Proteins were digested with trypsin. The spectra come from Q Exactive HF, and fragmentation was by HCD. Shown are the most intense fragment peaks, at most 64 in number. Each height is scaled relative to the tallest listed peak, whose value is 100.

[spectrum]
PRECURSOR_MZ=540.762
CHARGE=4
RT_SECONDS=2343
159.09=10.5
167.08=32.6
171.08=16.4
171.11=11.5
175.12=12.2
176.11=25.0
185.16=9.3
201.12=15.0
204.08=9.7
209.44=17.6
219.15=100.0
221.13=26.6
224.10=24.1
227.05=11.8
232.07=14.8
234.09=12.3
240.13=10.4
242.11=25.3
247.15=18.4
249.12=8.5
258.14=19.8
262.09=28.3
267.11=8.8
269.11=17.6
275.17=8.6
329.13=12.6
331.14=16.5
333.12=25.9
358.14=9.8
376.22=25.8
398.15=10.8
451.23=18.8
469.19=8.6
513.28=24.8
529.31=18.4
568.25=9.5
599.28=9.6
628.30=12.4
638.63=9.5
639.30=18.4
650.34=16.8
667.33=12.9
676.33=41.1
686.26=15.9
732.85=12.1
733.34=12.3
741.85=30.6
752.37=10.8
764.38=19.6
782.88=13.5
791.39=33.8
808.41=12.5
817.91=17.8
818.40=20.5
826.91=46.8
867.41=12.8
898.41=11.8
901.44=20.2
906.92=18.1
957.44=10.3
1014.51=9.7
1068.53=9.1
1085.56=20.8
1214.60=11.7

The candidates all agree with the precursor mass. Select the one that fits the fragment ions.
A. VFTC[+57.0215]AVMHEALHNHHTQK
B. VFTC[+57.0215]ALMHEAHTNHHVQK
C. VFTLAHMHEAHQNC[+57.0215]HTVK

A (VFTC[+57.0215]AVMHEALHNHHTQK). Matched b and y ions by option: 18 for A, 7 for B and 4 for C.

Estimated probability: 0.99
Peak assignments:
171.11 → internal AV
204.08 → internal C[+57.0215]A-CO
219.15 → a2
221.13 → internal FT-CO
232.07 → internal C[+57.0215]A
234.09 → internal TC[+57.0215]-CO
247.15 → b2
249.12 → internal FT
258.14 → y2-NH3
262.09 → internal TC[+57.0215]
267.11 → internal HE
269.11 → internal MH
275.17 → y2
331.14 → internal C[+57.0215]AV
333.12 → internal TC[+57.0215]A
376.22 → y3
398.15 → internal MHE
451.23 → y7++
469.19 → internal MHEA
513.28 → y4
638.63 → y16+++
650.34 → y5
667.33 → y11-H2O++
676.33 → y11++
732.85 → y12-H2O++
733.34 → y12-NH3++
741.85 → y12++
764.38 → y6
782.88 → y13-NH3++
791.39 → y13++
817.91 → y14-H2O++
818.40 → y14-NH3++
826.91 → y14++
898.41 → y15-NH3++
901.44 → y7
906.92 → y15++
957.44 → y16++
1014.51 → y8
1068.53 → y9-NH3
1085.56 → y9
1214.60 → y10